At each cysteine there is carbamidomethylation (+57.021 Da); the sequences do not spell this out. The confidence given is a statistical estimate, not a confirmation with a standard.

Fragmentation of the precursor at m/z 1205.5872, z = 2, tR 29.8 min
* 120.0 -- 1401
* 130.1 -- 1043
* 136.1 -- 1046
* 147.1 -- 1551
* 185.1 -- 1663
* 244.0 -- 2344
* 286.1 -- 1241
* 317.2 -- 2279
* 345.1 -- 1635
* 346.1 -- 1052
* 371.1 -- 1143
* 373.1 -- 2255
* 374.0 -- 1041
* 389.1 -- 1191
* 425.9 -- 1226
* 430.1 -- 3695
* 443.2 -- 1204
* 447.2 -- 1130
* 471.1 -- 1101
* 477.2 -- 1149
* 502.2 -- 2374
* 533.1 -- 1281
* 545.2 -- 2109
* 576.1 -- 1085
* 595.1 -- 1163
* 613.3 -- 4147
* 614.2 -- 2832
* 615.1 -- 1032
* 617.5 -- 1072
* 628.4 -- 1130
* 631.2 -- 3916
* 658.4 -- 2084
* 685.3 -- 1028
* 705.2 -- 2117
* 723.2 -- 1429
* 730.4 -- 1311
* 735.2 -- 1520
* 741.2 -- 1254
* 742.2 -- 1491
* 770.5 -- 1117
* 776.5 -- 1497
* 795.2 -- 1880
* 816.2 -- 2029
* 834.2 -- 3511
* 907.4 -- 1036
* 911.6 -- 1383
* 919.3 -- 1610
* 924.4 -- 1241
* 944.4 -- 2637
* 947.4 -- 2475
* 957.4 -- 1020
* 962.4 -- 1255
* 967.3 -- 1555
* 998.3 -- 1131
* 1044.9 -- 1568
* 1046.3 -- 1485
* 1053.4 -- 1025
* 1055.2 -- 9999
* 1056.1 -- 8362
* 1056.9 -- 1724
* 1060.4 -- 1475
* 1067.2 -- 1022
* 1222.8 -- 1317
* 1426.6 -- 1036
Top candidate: ENFSSTGNFGFGIQEHIDLGIK
ID confidence: secure
Modifications: none; Chemical formula: C108H160N28O35; Precursor error: -0.1 ppm; Intensity explained: 25%; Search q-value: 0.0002; Organism: Drosophila melanogaster
What each peak is: 147.1: y1, 317.2: y3, 430.1: y4, 545.2: y5, 658.4: y6, 795.2: y7, 924.4: y8, 1222.8: y11, 685.3: y12 2+, 1426.6: y13, 244.0: b2, 723.2: b7, 907.4: y8-NH3, 373.1: b3-H2O, 705.2: b7-H2O, 967.3: b9-NH3, 120.0: immonium F

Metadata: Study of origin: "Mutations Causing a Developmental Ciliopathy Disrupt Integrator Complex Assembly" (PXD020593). The study covers Drosophila melanogaster and Homo sapiens. Sample conditions: strain: S2. Cleavage enzyme: trypsin. Instrument for these spectra: Orbitrap Fusion. MS2 resolution: low (0.5 m/z tolerance).